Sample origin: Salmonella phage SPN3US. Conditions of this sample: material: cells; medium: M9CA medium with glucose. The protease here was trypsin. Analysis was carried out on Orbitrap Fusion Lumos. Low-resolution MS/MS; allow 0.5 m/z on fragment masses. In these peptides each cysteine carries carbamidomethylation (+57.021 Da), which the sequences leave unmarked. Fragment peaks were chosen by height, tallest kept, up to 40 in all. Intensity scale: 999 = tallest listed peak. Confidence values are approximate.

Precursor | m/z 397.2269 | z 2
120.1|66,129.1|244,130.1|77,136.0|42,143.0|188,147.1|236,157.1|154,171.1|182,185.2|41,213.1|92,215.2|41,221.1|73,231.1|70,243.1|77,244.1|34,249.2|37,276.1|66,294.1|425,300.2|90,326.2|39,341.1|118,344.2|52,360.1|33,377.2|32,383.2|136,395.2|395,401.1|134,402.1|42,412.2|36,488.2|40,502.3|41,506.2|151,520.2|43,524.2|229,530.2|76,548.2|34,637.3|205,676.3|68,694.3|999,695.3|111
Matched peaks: 120.1 (imm(F)) | 129.1 (a2 or y1-H2O) | 147.1 (y1) | 157.1 (b2) | 276.1 (y2-H2O) | 294.1 (y2) | 377.2 (y3-H2O) | 395.2 (y3) | 506.2 (y4-H2O) | 524.2 (y4) | 637.3 (y5) | 676.3 (y6-H2O) | 694.3 (y6) | 695.3 (y6 isotope)
Match: VGLETFK
Chance of being right: 99%
Mods: none
Molecular formula: C37H60N8O11
Calculated mass: 792.4382 Da
Precursor error: +1.4 ppm
Share of listed intensity explained: 64%
Bonds covered: 6 of 6
Measured neutral mass: 792.439 Da